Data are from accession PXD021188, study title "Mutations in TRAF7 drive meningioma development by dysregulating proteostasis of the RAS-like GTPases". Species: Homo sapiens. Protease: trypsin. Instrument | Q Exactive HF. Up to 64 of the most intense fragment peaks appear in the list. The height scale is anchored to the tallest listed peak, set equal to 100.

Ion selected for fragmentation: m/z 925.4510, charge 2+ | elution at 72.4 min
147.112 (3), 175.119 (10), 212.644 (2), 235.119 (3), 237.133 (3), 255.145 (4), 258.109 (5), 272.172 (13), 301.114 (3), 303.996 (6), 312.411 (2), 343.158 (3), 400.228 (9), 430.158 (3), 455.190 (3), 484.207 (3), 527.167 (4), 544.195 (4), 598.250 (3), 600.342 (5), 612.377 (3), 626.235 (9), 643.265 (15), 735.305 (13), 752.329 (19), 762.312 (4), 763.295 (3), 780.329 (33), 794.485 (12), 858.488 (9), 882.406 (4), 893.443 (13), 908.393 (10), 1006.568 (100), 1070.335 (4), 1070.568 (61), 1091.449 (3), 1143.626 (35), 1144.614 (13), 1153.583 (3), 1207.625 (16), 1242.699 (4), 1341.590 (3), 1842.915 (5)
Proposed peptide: GDQENVHPDVM[Oxidation]LVQPR, 0.99
PTMs: oxidation on M11
Chemical formula: C77H124N24O27S
Calculated monoisotopic mass: 1848.8788 Da
Precursor error: +4.6 ppm
Intensity explained: 83%
Backbone bonds with an ion: 10 of 15
Source protein: Importin subunit beta-1 (KPNB1, Q14974)
Residues: 778-793
Protein's organism: Homo sapiens
Precursor neutral mass: 1848.887 Da
Stretches of unproven order: G1-Q3, P8-D9, V10-M11, L12-V13
Ion assignments: 175.119 is y_1 | 235.119 is int. HP | 237.133 is int. VH | 255.145 is y_2-NH3 | 258.109 is int. QE | 272.172 is y_2 | 301.114 is b_3 | 343.158 is int. ENV | 400.228 is y_3 | 430.158 is b_4 | 527.167 is b_5-NH3 | 544.195 is b_5 | 612.377 is y_5 | 626.235 is b_6-NH3 | 643.265 is b_6 | 752.329 is a_7 | 762.312 is b_7-H2O | 763.295 is b_7-NH3 | 780.329 is b_7 | 794.485 is y_7-CH4SO | 858.488 is y_7 | 893.443 is prec-CH4SO 2+ | 1006.568 is y_9-CH4SO | 1070.568 is y_9 | 1143.626 is y_10-CH4SO | 1207.625 is y_10 | 1242.699 is y_11-CH4SO